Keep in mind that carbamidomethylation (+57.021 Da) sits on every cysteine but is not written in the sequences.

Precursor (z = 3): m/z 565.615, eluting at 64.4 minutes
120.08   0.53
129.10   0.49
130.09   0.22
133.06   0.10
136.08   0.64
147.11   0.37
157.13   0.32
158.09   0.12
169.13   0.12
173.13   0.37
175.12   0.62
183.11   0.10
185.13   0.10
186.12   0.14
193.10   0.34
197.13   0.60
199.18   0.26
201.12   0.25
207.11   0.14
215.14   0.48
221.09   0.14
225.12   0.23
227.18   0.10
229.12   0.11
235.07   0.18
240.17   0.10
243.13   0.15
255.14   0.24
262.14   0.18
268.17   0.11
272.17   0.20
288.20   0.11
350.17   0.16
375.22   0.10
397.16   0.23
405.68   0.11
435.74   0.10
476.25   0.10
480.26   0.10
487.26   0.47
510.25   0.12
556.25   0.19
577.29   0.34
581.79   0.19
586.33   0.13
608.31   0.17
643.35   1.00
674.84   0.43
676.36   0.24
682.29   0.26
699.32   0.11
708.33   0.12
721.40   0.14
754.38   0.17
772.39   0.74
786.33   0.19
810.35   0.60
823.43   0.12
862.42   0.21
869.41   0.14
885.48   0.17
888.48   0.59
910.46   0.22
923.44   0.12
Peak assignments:
| m/z | ion |
|---|---|
| 158.09 | y1-NH3 |
| 175.12 | y1 |
| 255.14 | y2-NH3 |
| 272.17 | y2 |
| 397.16 | b3 |
| 405.68 | b7^2+ |
| 487.26 | y4 |
| 510.25 | b4 |
| 586.33 | y5 |
| 643.35 | y6 |
| 682.29 | b6 |
| 754.38 | y7-H2O |
| 772.39 | y7 |
| 810.35 | b7 |
| 885.48 | y8 |
| 923.44 | b8 |
Peptide: VCHLGDQLEGVNTPR (confidence 99%)
Elemental formula: C70H115N23O24S; Theoretical neutral mass: 1693.8206 Da; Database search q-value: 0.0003; Source protein: Exocyst complex component 5 (EXOC5, O00471); Position in protein: 110-124; Stretches of unproven order: V1-H3, G5-D6, N12-T13

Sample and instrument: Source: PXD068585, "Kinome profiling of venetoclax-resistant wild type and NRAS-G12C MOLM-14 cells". The sample derives from Homo sapiens. Peptides were produced with trypsin as the protease. Acquisition: HCD on Q Exactive HF.